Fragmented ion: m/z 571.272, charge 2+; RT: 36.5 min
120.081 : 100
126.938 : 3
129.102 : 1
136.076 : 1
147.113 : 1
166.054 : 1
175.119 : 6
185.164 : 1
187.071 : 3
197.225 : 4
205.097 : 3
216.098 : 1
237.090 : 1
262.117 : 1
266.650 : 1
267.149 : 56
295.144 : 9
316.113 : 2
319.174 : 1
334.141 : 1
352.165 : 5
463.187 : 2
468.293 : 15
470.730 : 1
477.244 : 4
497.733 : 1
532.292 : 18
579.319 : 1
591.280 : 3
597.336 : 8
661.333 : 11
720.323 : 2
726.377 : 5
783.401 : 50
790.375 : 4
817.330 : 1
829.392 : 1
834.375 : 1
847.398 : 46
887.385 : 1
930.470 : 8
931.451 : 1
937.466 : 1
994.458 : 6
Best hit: FFGEEPLM[Oxidation]R - 99%
Monoisotopic mass: 1140.5274 Da
Intensity explained: 91%
Bonds covered: 6 of 8
Ions assigned: immonium F at 120.081, y1 at 175.119, internal-GE at 187.071, internal-FG at 205.097, y4++ at 266.650, a2 at 267.149, b2 at 295.144, internal-GEE at 316.113, internal-FGE at 334.141, b3 at 352.165, y4-CH4SO at 468.293, y8++ at 497.733, y4 at 532.292, y5-CH4SO at 597.336, y5 at 661.333, y6-CH4SO at 726.377, y7-CH4SO at 783.401, y6 at 790.375, y7-H2O at 829.392, y7 at 847.398, y8-CH4SO at 930.470, y8 at 994.458

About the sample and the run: Cleaved with trypsin. For these spectra the fragmentation method was HCD.